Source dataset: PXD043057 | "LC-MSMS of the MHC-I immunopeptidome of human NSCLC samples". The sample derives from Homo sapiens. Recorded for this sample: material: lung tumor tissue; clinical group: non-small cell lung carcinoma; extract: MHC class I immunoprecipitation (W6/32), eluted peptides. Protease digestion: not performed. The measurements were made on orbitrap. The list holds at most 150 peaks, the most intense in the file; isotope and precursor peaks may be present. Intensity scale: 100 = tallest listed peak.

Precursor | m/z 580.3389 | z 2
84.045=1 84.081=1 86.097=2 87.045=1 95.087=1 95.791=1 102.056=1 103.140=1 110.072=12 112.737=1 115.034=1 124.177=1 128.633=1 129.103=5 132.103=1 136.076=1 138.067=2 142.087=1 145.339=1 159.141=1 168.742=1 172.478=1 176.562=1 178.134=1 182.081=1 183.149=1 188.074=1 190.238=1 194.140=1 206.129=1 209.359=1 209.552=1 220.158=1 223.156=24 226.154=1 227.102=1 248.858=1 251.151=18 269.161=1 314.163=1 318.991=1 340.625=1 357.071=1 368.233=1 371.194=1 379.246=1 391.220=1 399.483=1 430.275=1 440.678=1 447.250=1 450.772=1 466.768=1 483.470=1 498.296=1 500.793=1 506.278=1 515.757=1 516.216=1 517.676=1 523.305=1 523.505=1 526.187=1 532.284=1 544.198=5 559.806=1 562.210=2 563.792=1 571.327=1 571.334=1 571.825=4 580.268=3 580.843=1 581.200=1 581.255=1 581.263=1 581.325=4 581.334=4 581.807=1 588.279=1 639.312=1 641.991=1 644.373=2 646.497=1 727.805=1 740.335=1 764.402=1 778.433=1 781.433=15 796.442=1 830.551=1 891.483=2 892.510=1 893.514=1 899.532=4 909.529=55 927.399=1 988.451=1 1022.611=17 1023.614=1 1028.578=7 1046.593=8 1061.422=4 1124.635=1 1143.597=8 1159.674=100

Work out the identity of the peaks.
- 132.103: y1
- 644.373: y5
- 781.433: y6
- 391.220: y6^2
- 909.529: y7
- 1022.611: y8
- 251.151: b2
- 379.246: b3
- 899.532: b7
- 1028.578: b8
- 371.194: y3-H2O
- 764.402: y6-NH3
- 892.510: y7-NH3
- 498.296: b4-H2O
- 506.278: b8-NH3^2
- 223.156: a2
- 571.334: precursor-H2O^2
- 571.825: precursor-NH3^2
- 1159.674: precursor
- 84.045: immonium E-H2O
- 84.081: immonium K-NH3
- 86.097: immonium L/I
- 102.056: immonium E
- 110.072: immonium H
- 893.514: y7-NH3 M+1
- 1023.614: y8 M+1

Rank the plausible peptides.
HIKHRVQEL - very strong

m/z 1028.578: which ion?
The peak at m/z 1028.578 is assigned to b8, which represents the first 8 residues (HIKHRVQE), charge 1+.

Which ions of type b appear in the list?
b2, b3, b7 and b8.

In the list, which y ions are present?
y1, y5, y6, y7 and y8.